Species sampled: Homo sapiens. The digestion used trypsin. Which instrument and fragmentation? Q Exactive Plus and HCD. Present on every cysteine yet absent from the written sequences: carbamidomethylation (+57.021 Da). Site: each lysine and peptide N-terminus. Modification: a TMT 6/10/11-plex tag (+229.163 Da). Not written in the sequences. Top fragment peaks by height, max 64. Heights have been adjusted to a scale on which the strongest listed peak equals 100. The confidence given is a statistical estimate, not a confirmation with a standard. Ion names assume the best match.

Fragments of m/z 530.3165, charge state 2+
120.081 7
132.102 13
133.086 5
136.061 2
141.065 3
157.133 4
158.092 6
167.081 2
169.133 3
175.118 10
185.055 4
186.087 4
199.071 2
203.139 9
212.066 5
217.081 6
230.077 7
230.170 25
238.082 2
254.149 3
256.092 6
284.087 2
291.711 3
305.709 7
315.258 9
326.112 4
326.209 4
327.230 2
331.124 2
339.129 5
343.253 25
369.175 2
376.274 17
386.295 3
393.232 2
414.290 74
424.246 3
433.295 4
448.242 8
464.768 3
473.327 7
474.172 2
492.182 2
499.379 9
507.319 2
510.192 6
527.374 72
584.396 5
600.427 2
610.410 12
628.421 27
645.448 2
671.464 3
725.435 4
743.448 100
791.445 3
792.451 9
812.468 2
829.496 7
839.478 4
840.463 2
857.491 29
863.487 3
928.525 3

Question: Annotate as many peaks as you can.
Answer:
* 132.102 = y1 +L
* 203.139 = y2 +A
* 343.253 = b1 +I
* 414.290 = b2 +A
* 527.374 = b3 +L
* 628.421 = b4 +T
* 743.448 = b5 +D
* 857.491 = b6 +N
* 928.525 = b7 +A
* 610.410 = b4-18
* 725.435 = b5-18
* 839.478 = b6-18
* 840.463 = b6-17
* 315.258 = a1
* 386.295 = a2
* 499.379 = a3
* 600.427 = a4
* 829.496 = a6
* 158.092 = NA-28 internal
* 186.087 = NA internal
* 199.071 = TD-18 internal
* 217.081 = TD internal
* 230.077 = DN internal
* 331.124 = TDN internal
* 230.170 = intact tag

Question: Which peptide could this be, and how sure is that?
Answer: IALTDNAL
Estimated probability: 0.99

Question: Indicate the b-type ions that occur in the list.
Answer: b1, b2, b3, b4, b5, b6 and b7.

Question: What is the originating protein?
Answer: Large ribosomal subunit protein uL30 (RPL7, P18124), residues 167 to 174.